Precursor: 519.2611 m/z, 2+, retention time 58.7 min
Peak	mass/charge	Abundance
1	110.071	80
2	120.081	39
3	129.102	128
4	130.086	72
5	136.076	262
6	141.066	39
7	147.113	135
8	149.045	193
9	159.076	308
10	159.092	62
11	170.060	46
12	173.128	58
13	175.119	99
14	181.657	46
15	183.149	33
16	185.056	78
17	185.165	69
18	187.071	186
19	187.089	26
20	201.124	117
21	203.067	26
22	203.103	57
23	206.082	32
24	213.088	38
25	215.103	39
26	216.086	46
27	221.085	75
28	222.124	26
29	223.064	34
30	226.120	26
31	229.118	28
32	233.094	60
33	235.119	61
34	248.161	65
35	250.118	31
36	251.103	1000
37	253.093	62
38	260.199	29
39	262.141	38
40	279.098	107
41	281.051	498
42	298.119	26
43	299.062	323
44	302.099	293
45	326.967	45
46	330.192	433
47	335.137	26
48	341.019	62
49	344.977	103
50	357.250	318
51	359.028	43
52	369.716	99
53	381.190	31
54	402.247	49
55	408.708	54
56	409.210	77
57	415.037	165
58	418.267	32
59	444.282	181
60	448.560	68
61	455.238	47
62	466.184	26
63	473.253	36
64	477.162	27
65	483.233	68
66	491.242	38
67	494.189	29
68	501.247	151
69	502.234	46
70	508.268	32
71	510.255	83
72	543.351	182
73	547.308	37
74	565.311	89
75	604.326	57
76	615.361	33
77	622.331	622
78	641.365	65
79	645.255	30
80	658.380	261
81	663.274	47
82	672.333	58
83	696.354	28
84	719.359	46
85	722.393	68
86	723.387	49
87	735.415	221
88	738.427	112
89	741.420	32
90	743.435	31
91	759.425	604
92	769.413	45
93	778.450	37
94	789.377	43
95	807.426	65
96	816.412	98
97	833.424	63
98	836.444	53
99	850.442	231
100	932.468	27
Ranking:
1. DYTDVSPLK 99%
Modified residues: none; Formula: C46H72N10O17; Monoisotopic mass: 1036.5077 Da; Error: -0.0 ppm; Matched intensity: 32%; Bonds covered: 7 of 8; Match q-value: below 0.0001; Protein match: Conserved protein (Rv2409c, P71734); Protein positions: 250-258; Organism: Mycobacterium tuberculosis; Observed mass: 1036.508 Da
Assigned peaks:
| m/z | ion |
|---|---|
| 129.102 | y1-H2O |
| 130.086 | y1-NH3 |
| 136.076 | Imm-Y |
| 147.113 | y1 |
| 251.103 | a2 |
| 260.199 | y2 |
| 279.098 | b2 |
| 357.250 | y3 |
| 444.282 | y4 |
| 477.162 | b4-H2O |
| 510.255 | precursor-H2O(2+) |
| 543.351 | y5 |
| 658.380 | y6 |
| 741.420 | y7-H2O |
| 759.425 | y7 |
Another precursor seems to contribute: DADLGYNLR [z=2] - y1 175.119, b2 187.071, b3 302.099, y3 402.247, y4 565.311, y5 622.331, y6 735.415, y7 850.442

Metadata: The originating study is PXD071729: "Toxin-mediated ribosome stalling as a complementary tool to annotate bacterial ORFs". Sample: Mycobacterium tuberculosis H37Rv. The proteins underwent trypsin digestion. Measured on Orbitrap Eclipse.